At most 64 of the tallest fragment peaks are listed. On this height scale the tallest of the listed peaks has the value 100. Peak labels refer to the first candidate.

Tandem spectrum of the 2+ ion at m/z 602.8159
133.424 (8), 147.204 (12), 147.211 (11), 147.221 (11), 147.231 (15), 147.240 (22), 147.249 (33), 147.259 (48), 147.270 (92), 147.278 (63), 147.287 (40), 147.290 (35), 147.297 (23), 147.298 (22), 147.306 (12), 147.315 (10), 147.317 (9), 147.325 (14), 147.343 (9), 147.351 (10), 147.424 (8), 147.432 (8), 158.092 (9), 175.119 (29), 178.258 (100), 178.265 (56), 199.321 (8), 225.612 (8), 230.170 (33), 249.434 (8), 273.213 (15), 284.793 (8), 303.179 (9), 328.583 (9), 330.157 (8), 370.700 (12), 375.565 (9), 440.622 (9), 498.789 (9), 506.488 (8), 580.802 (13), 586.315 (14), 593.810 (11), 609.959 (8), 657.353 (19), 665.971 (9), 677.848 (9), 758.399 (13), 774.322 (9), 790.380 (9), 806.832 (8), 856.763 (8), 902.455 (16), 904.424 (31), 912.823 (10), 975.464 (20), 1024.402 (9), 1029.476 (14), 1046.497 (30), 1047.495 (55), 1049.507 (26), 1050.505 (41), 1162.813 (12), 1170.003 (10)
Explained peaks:
230.170  tag ion
904.424  y11
175.119  y1
657.353  b7
902.455  b10
273.213  a1
586.315  b6
758.399  b8
593.810  precursor-H2O(2+)
303.179  y2
790.380  y9
158.092  y1-NH3
330.157  y7-NH3(2+)
Suggested sequence: (+229.16)-AGGGGGATGSQR
Confidence: 90%
Formula: C44[13C]4H82N17[15N]O18; Error: +1.1 ppm; Matched intensity: 17%; Cleavages seen: 7 of 11; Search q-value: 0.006; Source protein: Centromere protein V (Cenpv, A0A8C2M1X8); Location: 40-51; Protein's organism: Cricetulus griseus

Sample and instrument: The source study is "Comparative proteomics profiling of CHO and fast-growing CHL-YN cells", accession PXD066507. Source species: Cricetulus griseus. Recorded for this sample: tmt channels: CHO-K1-IgG cells, CHL-YN-IgG cells, lung tissue (triplicates); fraction: 24. Proteolytic enzyme: trypsin. Fragment spectra were generated by HCD and measured on Orbitrap Fusion Lumos.